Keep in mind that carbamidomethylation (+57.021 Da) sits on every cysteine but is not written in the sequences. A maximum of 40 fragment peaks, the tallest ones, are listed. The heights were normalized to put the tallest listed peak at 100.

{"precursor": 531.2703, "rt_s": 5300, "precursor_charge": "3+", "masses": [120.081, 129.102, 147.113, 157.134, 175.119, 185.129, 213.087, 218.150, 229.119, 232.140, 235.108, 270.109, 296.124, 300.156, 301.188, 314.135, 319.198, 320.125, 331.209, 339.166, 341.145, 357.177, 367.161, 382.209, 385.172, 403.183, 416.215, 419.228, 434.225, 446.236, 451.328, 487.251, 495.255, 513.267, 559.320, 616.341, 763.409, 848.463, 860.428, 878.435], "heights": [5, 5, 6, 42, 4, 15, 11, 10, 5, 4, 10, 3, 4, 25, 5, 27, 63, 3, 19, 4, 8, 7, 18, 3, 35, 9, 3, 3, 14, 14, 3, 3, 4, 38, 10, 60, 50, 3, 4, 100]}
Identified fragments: 175.119 = y1 | 513.267 = b6 | 495.255 = b6-H2O
Best match: AAGAELLDYDEVVAR
How sure: 60%
Another precursor seems to contribute: ALDFGLDVGR (2+), giving 185.129 = b2 | 232.140 = y2 | 300.156 = b3 | 331.209 = y3 | 446.236 = y4 | 559.320 = y5 | 616.341 = y6 | 763.409 = y7 | 878.435 = y8

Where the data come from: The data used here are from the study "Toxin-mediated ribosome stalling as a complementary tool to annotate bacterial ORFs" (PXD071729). Source species: Mycobacterium tuberculosis H37Rv. Protease: trypsin. Instrument | Orbitrap Eclipse.